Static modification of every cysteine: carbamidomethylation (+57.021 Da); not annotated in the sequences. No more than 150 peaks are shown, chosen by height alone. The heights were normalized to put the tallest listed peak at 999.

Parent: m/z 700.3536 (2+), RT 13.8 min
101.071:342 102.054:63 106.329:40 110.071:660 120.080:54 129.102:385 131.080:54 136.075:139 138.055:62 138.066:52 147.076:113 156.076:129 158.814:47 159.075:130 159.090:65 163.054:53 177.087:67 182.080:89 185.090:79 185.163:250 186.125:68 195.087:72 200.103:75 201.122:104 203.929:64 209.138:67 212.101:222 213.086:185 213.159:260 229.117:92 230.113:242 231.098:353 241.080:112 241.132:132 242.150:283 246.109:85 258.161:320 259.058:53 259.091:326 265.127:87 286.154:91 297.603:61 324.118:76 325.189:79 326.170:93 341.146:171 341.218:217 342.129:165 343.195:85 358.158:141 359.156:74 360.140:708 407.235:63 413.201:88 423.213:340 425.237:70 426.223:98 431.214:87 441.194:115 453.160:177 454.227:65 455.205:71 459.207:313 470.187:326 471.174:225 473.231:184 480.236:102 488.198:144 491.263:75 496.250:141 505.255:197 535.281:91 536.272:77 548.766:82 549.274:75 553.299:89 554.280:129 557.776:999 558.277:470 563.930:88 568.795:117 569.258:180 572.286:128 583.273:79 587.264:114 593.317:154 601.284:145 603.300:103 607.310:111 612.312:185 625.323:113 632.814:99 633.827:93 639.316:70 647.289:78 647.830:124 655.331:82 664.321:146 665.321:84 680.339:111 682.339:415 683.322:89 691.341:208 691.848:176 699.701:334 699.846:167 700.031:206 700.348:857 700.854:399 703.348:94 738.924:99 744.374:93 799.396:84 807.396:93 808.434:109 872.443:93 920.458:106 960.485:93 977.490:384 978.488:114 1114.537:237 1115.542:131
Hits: {"WVHGLSKEQASAS": 0.99}
Modifications: none | Elemental formula: C61H94N18O20 | Precursor mass error: +2.5 ppm | Cleavages seen: 10 of 12 | Source protein: Semenogelin-2 (SEMG2, Q02383) | Neutral mass: 1398.693 Da | Peptide ends: one end was not made by the enzyme | Order not fixed by the main ion series: E8-A10
Ion assignments:
101.071 → immonium Q
102.054 → immonium E
110.071 → immonium H
159.075 → y2-H2O
159.090 → immonium W
177.087 → y2
212.101 → internal ASA-H2O
230.113 → internal ASA
246.109 → y3-H2O
258.161 → a2
286.154 → b2
423.213 → b3
473.231 → internal SKEQ
480.236 → b4
548.766 → y11-H2O++
557.776 → y11++
558.277 → y11++ M+1
568.795 → b10++
593.317 → b5
603.300 → b11-H2O++
607.310 → y12++
612.312 → b11++
639.316 → b12-NH3++
647.830 → b12++
680.339 → b6
691.341 → p-H2O++
691.848 → p-H2O++ M+1
700.348 → p++
700.854 → p++ M+1
808.434 → b7
920.458 → y9
977.490 → y10
978.488 → y10 M+1
1114.537 → y11
1115.542 → y11 M+1

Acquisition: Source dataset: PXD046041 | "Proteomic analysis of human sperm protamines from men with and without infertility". Sample from Homo sapiens. Conditions of this sample: material: sperm; extract: acid-extracted protamines, gel bands of protamine 1 and 2. Protease for the digest: chymotrypsin. Spectra were acquired on Orbitrap Fusion Lumos.